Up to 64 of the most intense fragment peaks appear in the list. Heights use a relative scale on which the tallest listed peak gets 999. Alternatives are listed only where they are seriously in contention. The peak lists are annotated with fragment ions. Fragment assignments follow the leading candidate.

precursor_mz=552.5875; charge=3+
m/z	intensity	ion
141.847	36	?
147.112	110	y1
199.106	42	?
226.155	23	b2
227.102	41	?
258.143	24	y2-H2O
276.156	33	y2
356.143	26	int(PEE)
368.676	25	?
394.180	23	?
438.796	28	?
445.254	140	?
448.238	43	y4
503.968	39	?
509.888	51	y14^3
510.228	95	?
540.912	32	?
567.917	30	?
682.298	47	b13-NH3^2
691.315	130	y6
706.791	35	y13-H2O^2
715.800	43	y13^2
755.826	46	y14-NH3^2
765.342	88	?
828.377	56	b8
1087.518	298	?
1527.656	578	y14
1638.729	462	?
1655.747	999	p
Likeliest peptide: KPEEEGSAHQDTAEK (99%)
Intensity explained: 62%
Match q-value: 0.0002
Source protein: Targeting protein for Xklp2 (TPX2, Q9ULW0)
Residues: 168-182
Precursor neutral mass: 1654.741 Da

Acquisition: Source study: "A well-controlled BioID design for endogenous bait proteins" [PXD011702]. The specimen is from Homo sapiens. Conditions of this sample: strain: HCT116; material: cells; treatment: doxorubicin and biotin; dose: doxorubicin 1 µM; biotin 50 µM; time: 24 h; medium: McCoy's 5A with dialyzed FBS; extract: streptavidin enrichment of biotinylated proteins. The protein sample was treated with trypsin for digestion. Which instrument? Q Exactive. Charge deconvolution was applied to those fragments whose charge was readable.